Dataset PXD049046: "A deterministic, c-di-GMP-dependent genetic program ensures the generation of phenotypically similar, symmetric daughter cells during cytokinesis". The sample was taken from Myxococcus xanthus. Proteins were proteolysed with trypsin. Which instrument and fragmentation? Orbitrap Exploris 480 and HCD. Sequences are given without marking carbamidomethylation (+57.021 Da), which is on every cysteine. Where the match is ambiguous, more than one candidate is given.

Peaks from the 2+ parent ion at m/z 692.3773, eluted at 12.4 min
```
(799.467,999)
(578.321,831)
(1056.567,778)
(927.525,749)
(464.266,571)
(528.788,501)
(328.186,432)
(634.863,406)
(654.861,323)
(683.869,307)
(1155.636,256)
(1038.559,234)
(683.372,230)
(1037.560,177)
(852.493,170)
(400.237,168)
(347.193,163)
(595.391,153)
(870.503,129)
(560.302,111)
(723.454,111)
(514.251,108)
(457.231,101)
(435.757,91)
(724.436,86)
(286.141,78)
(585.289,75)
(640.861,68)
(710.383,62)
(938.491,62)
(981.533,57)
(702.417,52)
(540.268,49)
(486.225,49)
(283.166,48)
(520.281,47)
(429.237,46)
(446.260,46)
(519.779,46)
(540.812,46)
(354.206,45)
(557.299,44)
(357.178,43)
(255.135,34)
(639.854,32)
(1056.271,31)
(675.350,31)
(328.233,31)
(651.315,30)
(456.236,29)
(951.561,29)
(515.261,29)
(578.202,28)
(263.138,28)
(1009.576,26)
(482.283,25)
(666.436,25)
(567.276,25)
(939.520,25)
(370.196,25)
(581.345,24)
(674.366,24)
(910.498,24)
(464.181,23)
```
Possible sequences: unknown